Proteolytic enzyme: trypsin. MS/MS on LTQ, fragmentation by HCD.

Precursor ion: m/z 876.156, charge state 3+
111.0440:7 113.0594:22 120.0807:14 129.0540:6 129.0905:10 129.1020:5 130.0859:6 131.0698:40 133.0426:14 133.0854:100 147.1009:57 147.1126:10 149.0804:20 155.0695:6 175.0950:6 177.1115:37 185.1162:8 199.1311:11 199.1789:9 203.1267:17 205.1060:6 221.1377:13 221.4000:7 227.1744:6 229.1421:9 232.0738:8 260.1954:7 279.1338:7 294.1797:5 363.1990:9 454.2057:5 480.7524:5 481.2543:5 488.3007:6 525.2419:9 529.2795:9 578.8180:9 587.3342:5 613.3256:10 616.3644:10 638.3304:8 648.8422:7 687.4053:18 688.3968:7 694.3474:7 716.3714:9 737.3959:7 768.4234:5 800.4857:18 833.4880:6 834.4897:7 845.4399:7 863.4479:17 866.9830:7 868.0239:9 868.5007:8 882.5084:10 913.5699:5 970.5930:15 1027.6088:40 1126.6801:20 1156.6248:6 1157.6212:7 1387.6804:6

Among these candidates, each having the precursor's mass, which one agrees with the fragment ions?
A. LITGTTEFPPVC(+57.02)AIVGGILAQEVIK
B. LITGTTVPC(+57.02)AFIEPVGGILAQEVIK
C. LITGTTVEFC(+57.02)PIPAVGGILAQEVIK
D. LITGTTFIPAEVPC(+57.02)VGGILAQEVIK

Select A (LITGTTEFPPVC(+57.02)AIVGGILAQEVIK).

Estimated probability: 0.99
Peak annotations: immonium F 120.08, y1-H2O+ 129.10, y1-NH3+ 130.09, immonium C(cam) 133.04, y1+ 147.11, a2+ 199.18, b2+ 227.17, y2+ 260.20, PPV internal 294.18, y4+ 488.30, b6+ 587.33, y5+ 616.36, PPVC(+57.02)AI internal 638.33, y6+ 687.41, b7+ 716.37, y7+ 800.49, b8-H2O+ 845.44, b8+ 863.45, y17++ 882.51, y8+ 913.57, y9+ 970.59, y10+ 1027.61, y11+ 1126.68, b11+ 1156.62, b11+ isotope 1157.62, b13+ 1387.68